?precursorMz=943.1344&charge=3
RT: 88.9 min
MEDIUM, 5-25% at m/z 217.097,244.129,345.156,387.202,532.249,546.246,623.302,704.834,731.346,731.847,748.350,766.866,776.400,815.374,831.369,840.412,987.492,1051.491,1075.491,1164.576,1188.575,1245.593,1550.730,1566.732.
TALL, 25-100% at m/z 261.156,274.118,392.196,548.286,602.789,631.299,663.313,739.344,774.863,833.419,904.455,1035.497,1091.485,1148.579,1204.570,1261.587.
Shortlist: {"FPDPLM[+15.9949]NPYLGFSALLMAGLDGVMNK": "favoured, 80%", "PFDPLM[+15.9949]NPYLGFSALLMAGLDGVMNK": "outside chance, 20%"}
The order of two neighbouring residues is in doubt.
Assigned peaks (top candidate): 244.129 y2-NH3, 261.156 y2, 392.196 y3, 548.286 y5, 663.313 y6, 776.400 y7, 831.369 b7, 833.419 y8, 904.455 y9, 1035.497 y10, 1091.485 b9, 1148.579 y11, 1204.570 b10, 1261.587 b11, 1566.732 b14

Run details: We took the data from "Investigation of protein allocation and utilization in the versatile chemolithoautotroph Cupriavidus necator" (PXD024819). Origin (species): Cupriavidus necator H16. The sample: strain: H16 (DSM 428); genome: GCA_000009285.2; material: whole cells; setting: chemostat steady state; medium: minimal medium, ammonium limitation (fructose carbon source); dilution rate: 0.20 per hour. Protease used: trypsin. For these measurements the instrument was Q Exactive HF and fragmentation was done by HCD.